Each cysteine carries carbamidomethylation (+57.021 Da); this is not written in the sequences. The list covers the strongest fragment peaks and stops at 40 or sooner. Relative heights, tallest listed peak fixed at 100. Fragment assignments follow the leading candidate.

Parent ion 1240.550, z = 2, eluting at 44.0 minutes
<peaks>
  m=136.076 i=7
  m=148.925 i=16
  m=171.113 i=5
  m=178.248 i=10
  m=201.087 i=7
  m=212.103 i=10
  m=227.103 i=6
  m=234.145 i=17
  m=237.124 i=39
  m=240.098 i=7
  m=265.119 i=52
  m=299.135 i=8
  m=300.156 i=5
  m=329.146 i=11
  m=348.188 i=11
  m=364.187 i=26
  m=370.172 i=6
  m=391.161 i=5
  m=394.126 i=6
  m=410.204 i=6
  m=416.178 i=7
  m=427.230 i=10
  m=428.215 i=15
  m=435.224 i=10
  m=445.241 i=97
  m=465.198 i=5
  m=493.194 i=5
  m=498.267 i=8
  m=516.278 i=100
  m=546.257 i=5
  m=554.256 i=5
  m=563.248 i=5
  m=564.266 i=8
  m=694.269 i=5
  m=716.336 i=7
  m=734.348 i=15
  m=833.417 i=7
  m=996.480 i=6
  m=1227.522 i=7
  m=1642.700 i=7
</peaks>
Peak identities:
mz,ion
516.278,y5+
445.241,y4+
265.119,b2+
237.124,a2+
364.187,b3+
234.145,y2+
428.215,y4-NH3+
734.348,y6+
348.188,y3+
329.146,internal AEQ
427.230,y4-H2O+
212.103,internal PN
435.224,b4+
498.267,y5-H2O+
564.266,b5+
299.135,internal PNS
833.417,y7+
416.178,internal DSNV
136.076,imm. Y
716.336,y6-H2O+
201.087,internal AE
370.172,internal APNS
996.480,y8+
394.126,internal DDY
391.161,internal QFD
493.194,internal VDDY
546.257,b5-H2O+
300.156,internal VAE
171.113,internal VA
Possible peptides:
1. TYVAEQFDSNVDDYVW[+31.9898]APNSK | 0.90
Modified residues: dioxidation on W16
Chemical formula: C110H154N26O40
Monoisotopic mass: 2479.0816 Da
Intensity explained: 87%
Measured neutral mass: 2479.085 Da
Order not fixed by the main ion series: T1-Y2, Q6-D13, S20-K21

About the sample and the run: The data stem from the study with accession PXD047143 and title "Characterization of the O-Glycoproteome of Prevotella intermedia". The sample under study is from Prevotella intermedia ATCC 25611 = DSM 20706. Sample conditions: strain: ATCC 25611. The digesting enzyme was trypsin. Spectrometer: Orbitrap Fusion Lumos.